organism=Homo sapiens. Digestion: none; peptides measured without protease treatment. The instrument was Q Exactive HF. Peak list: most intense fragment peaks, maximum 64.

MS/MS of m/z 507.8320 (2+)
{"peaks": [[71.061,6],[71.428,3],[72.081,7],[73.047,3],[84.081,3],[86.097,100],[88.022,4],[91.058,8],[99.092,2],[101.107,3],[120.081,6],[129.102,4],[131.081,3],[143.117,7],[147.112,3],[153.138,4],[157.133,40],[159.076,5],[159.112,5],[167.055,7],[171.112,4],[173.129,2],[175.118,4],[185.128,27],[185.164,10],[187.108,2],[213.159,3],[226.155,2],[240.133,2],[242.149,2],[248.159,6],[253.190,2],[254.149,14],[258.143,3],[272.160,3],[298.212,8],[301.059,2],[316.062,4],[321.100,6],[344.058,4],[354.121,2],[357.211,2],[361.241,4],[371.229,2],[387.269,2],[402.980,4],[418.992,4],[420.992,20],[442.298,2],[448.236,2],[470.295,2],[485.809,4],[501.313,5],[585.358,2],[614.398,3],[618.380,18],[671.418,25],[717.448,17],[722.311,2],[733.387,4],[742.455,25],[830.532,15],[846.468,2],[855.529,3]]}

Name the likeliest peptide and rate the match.
AIIVGSIITK [98%]

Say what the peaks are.
147.112 (y1), 248.159 (y2), 361.241 (y3), 618.380 (y6), 717.448 (y7), 830.532 (y8), 185.128 (b2), 298.212 (b3), 129.102 (y1-H2O), 157.133 (a2), 185.164 (int. IV-CO), 213.159 (int. IV), 240.133 (int. GSI-H2O), 258.143 (int. GSI), 357.211 (int. IVGS), 371.229 (int. GSII), 72.081 (immonium V), 84.081 (immonium K-NH3), 86.097 (immonium L/I), 101.107 (immonium K)

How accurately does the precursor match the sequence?
The deviation from the calculated m/z of 507.8315 is +1.0 ppm.

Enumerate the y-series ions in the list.
y1, y2, y3, y6, y7 and y8.